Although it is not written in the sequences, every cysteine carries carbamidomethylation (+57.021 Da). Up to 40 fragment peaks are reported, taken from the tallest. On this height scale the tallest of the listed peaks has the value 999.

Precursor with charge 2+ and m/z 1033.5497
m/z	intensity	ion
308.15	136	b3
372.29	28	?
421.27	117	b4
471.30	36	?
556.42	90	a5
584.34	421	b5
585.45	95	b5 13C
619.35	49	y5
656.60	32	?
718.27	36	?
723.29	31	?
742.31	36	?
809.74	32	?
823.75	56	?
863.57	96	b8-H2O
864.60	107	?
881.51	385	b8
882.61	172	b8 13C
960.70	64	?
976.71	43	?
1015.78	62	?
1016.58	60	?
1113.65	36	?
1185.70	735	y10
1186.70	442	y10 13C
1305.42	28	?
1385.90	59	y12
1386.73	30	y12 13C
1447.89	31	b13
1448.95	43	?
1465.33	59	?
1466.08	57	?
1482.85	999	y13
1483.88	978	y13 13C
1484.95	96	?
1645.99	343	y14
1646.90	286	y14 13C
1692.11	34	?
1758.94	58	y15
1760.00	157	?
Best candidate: AHVIYPTVPENLINEQTK [probable, 90%]
Formula: C93H148N24O29 | Calculated mass: 2065.0844 Da | Precursor error: +0.2 ppm | Share of listed intensity explained: 83% | Cleavages seen: 6 of 17 | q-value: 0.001 | Organism: Staphylococcus aureus | Precursor neutral mass: 2065.085 Da | Order not shown by the fragments: A1-V3, T7-V8, P9-I13, N14-K18

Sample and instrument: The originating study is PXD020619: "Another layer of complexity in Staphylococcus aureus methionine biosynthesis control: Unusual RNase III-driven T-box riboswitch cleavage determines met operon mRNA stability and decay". Source species: Staphylococcus aureus subsp. aureus str. Newman. Sample details: strain: Newman; material: cells; medium: chemically defined medium without methionine; treatment: methionine addition after methionine deprivation; dose: 10 mM methionine. enzyme=trypsin. Low-resolution MS/MS; allow 0.5 m/z on fragment masses.